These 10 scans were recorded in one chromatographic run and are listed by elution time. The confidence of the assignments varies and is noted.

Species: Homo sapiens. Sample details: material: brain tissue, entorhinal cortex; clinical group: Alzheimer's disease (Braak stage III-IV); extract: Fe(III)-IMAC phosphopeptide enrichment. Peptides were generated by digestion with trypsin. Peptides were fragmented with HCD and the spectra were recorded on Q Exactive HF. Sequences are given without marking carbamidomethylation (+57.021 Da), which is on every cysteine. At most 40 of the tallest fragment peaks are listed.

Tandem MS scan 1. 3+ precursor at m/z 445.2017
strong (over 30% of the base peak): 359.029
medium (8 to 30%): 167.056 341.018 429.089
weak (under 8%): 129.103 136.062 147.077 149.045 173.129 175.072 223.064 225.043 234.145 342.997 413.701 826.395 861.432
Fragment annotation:
y2	234.145
b2	175.072
y1-H2O	129.103
y8-H3PO4	861.432
a2	147.077
Call: SSSIS[Phospho]SIDKDSK
Chance of being right: 0.30
Competing matches: SSSISS[Phospho]IDKDSK, probability 0.25; SSS[Phospho]ISSIDKDSK, probability 0.20; anything else, probability 0.25

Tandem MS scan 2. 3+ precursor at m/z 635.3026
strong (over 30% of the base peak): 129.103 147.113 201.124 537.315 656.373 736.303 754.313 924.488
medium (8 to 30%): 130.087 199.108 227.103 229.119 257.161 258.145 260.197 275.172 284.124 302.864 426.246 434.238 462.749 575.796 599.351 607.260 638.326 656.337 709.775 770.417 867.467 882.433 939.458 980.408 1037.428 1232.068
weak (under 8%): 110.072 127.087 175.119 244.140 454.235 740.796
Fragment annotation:
y1	147.113
y2	275.172
y5	599.351
y6	656.373
y7	770.417
y8	867.467
y8++	434.238
y9	924.488
y9++	462.749
y11++	575.796
b2	244.140
b6	754.313
b8	980.408
b9	1037.428
y1-H2O	129.103
y1-NH3	130.087
y2-H2O	257.161
y2-NH3	258.145
y9-NH3++	454.235
b4-H3PO4	426.246
b5-H2O	607.260
b6-H3PO4	656.337
b6-H2O	736.303
b8-H3PO4	882.433
b9-H3PO4	939.458
int. EP-CO	199.108
int. EP	227.103
int. PEG	284.124
Call: RSS[Phospho]ITEPEGPNGPNIQK
Chance of being right: 0.90
Competing matches: RS[Phospho]SITEPEGPNGPNIQK, probability 0.10
Mods: phosphorylation on S3
Cleavages seen: 9 of 16
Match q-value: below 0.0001

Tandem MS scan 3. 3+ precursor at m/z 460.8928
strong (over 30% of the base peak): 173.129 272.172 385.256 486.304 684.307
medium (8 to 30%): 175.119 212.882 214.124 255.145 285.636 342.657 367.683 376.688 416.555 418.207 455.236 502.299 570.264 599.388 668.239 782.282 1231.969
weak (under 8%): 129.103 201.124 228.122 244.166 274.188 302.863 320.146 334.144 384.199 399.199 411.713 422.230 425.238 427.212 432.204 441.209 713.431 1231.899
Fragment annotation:
y1	175.119
y2	272.172
y3	385.256
y4	486.304
y5	599.388
y6	713.431
b6	668.239
b7	782.282
y2-NH3	255.145
b4-H3PO4	384.199
b5-H3PO4	455.236
b5-H3PO4++	228.122
b6-H3PO4	570.264
b6-H3PO4++	285.636
b7-H3PO4	684.307
b7-H3PO4++	342.657
b8-H3PO4++	399.199
Call: RSAS[Phospho]ADNLTLPR
Chance of being right: 0.60
Competing matches: RS[Phospho]ASADNLTLPR, probability 0.40

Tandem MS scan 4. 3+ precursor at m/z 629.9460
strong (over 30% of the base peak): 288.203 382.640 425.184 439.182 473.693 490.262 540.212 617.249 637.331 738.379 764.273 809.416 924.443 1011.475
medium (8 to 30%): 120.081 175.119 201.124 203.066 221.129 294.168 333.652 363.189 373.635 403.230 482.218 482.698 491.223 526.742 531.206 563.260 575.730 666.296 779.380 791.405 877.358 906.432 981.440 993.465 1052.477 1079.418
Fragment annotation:
y1	175.119
y2	288.203
y3	403.230
y4	490.262
y5	637.331
y6	738.379
y7	809.416
y8	924.443
y9	1011.475
b2	294.168
b6	764.273
b6++	382.640
b7	877.358
b7++	439.182
b8++	482.698
b9	1079.418
b9++	540.212
b10++	575.730
y7-H2O	791.405
y8-H2O	906.432
y9-H2O	993.465
b3-H3PO4	363.189
b6-H3PO4	666.296
b6-H3PO4++	333.652
b6-H2O++	373.635
b7-H3PO4	779.380
b8-H2O++	473.693
b9-H3PO4	981.440
b9-H3PO4++	491.223
b9-H2O++	531.206
b10-H3PO4	1052.477
b10-H3PO4++	526.742
b11-H2O++	617.249
int. LS	201.124
int. SD	203.066
imm F	120.081
Call: RHS[Phospho]TSDLSDATFSDIR
Chance of being right: 0.75
Competing matches: RHST[Phospho]SDLSDATFSDIR, probability 0.15; RHSTS[Phospho]DLSDATFSDIR, probability 0.10

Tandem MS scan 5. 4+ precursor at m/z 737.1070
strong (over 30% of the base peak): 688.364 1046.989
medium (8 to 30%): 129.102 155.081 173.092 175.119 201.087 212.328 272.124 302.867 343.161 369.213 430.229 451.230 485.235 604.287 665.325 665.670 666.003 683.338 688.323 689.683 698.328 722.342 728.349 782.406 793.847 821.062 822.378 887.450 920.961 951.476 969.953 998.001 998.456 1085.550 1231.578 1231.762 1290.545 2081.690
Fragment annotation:
y4	430.229
y9	887.450
y11	1085.550
y19++	969.953
y20++	998.456
y21++	1046.989
y21+++	698.328
y25+++	821.062
b2	201.087
b3	272.124
b4	343.161
b6	485.235
b8	683.338
b9	782.406
y1-H2O	129.102
y19-H3PO4++	920.961
y21-H3PO4++	998.001
b8-H2O	665.325
a2	173.092
int. PG	155.081
int. APTV	369.213
int. PGPAQ	451.230
Call: AEAAAAPTVAPGPAQPGHVS[Phospho]PTPATTSPGEK
Chance of being right: 0.90
Mods: phosphorylation on S20
Cleavages seen: 12 of 30
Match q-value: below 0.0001

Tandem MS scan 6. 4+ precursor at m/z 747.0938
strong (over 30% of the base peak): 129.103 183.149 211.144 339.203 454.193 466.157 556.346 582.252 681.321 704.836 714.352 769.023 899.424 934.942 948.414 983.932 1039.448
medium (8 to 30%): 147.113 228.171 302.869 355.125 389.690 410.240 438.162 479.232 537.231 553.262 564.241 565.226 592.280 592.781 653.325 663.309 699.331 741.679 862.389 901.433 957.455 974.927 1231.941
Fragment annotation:
y1	147.113
y5	556.346
y8	957.455
y8++	479.232
y10++	592.280
y13++	704.836
y16++	862.389
y18++	948.414
y19++	983.932
y22+++	769.023
b3	355.125
b6	582.252
b7	681.321
y1-H2O	129.103
y18-H3PO4++	899.424
y19-H3PO4++	934.942
y19-H2O++	974.927
y20-NH3++	1039.448
b5-NH3	466.157
b6-H2O	564.241
b6-NH3	565.226
b7-H2O	663.309
a7	653.325
int. PL-CO	183.149
int. PL	211.144
int. PLQ	339.203
int. PLQA	410.240
y10++ isotope	592.781
Call: [Gln->pyro-Glu]-QENGAVVPLQAGDGEEGPAPEPHS[Phospho]PPSKK
Chance of being right: 0.90
Mods: cyclisation to pyroglutamate on the N-terminus and phosphorylation on S24
Cleavages seen: 11 of 28
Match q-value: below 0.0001

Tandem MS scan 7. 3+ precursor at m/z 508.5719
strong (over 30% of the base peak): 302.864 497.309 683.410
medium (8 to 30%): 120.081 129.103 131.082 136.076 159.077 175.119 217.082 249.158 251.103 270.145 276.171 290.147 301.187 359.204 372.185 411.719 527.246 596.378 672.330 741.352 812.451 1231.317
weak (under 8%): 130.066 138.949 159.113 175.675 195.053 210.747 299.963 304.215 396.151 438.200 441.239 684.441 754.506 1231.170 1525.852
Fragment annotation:
y3	301.187
y5	497.309
y5++	249.158
y6	596.378
y7	683.410
y8	812.451
b2	159.077
y1-H2O	129.103
y9-H2O++	441.239
b6-H3PO4	527.246
a2	131.082
int. SE	217.082
Call: SAADS[Phospho]ISESVPVGPK
Chance of being right: 0.55
Competing matches: SAADSIS[Phospho]ESVPVGPK, probability 0.40

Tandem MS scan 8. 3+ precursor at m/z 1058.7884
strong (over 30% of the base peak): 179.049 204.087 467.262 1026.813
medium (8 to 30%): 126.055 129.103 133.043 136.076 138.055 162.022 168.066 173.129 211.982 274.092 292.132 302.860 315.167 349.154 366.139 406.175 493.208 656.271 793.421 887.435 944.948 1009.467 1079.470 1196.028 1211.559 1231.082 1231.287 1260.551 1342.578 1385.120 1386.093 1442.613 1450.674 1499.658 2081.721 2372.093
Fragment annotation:
y1	179.049
y2	292.132
y3	349.154
y4	406.175
y5	493.208
y6	656.271
b5-H3PO4	467.262
int. ATAA	315.167
imm C(cam)	133.043
imm Y	136.076
Call: KS[Phospho]PATPQAKPDGVTATAADEEEDEYSGGLC
Chance of being right: 0.25
Competing matches: KSPAT[Phospho]PQAKPDGVTATAADEEEDEYSGGLC, probability 0.25; anything else, probability 0.50

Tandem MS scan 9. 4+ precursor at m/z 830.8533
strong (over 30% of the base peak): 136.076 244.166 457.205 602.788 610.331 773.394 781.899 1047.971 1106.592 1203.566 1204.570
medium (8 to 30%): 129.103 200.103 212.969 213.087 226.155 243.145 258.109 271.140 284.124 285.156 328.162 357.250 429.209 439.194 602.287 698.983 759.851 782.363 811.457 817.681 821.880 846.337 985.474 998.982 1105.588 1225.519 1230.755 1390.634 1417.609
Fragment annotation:
y14++	846.337
b5	610.331
b6	773.394
b8	985.474
y1-H2O	129.103
imm Y	136.076
Call: RPDIQYPDATDEDITSHM[Oxidation]ESEELNGAY[Phospho]K
Chance of being right: 0.35
Competing matches: RPDIQYPDATDEDITSHM[Oxidation]ES[Phospho]EELNGAYK, probability 0.15; RPDIQYPDATDEDITS[Phospho]HM[Oxidation]ESEELNGAYK, probability 0.05; anything else, probability 0.45

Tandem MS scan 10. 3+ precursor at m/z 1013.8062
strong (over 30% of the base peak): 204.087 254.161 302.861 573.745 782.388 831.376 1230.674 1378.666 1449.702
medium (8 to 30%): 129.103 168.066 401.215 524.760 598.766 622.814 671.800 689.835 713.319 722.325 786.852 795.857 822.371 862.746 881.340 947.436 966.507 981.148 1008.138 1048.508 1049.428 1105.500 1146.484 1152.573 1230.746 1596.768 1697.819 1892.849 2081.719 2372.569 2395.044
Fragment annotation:
y3	401.215
y8	966.507
y10	1152.573
y12	1378.666
y12++	689.835
y13	1449.702
y14	1596.768
y15	1697.819
b2	254.161
b12++	671.800
b13++	722.325
b14++	795.857
b15++	831.376
b11-H2O++	598.766
b12-H3PO4++	622.814
b13-H2O++	713.319
b14-H2O++	786.852
b15-H3PO4++	782.388
b15-H2O++	822.371
precursor-H3PO4+++	981.148
precursor-NH3+++	1008.138
Call: RPSGSQHS[Phospho]PSLQTFAPEADGTIFFPER
Chance of being right: 0.60
Competing matches: RPSGS[Phospho]QHSPSLQTFAPEADGTIFFPER, probability 0.10; RPS[Phospho]GSQHSPSLQTFAPEADGTIFFPER, probability 0.10; anything else, probability 0.20